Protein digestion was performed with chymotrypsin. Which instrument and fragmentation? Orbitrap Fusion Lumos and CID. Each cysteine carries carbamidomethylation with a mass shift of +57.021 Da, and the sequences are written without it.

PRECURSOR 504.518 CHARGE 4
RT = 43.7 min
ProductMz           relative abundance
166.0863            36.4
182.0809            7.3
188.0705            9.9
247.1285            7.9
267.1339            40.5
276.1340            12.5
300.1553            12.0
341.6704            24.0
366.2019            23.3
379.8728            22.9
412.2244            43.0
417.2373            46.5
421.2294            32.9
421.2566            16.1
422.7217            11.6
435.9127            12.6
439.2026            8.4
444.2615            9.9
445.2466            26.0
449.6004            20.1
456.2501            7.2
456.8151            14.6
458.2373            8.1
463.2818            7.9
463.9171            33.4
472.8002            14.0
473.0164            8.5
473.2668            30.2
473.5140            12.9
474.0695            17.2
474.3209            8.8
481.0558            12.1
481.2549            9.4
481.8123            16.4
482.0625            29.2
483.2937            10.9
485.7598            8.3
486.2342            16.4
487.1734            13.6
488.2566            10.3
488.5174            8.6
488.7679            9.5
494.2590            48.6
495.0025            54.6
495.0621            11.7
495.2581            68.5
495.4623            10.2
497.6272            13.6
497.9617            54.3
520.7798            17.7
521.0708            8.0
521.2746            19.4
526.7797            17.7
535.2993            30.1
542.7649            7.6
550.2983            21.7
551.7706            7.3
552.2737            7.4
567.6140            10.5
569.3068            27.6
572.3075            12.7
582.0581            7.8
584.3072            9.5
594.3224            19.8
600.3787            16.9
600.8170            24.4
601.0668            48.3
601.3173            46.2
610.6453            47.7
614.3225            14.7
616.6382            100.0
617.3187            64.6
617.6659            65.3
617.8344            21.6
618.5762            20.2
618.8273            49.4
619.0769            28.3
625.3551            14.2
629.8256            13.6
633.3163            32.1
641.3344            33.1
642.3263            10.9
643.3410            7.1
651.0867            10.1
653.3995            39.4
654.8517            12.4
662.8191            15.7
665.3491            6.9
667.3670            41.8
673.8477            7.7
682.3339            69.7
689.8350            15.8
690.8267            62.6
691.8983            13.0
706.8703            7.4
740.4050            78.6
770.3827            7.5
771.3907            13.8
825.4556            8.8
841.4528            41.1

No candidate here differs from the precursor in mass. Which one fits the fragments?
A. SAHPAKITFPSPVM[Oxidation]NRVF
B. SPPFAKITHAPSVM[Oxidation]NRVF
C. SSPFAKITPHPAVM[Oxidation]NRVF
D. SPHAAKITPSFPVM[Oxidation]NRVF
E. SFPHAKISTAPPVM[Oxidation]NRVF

Answer: E, SFPHAKISTAPPVM[Oxidation]NRVF. Matches (b and y ions) = 15 for A, 13 for B, 15 for C, 15 for D and 17 for E.

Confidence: 0.99
Fragment annotation:
- 166.09: y1
- 421.26: y3
- 535.30: y4
- 682.33: y5
- 341.67: y5^2+
- 488.26: y8^2+
- 594.32: y16^3+
- 643.34: y17^3+
- 520.78: b10^2+
- 569.31: b11^2+
- 379.87: b11^3+
- 617.83: b12^2+
- 412.22: b12^3+
- 667.37: b13^2+
- 445.25: b13^3+
- 494.26: b14^3+
- 584.31: b16^3+
- 665.35: y12-H2O^2+
- 488.52: precursor-CH4SO^4+
- 488.77: precursor-CH4SO^4+ iso1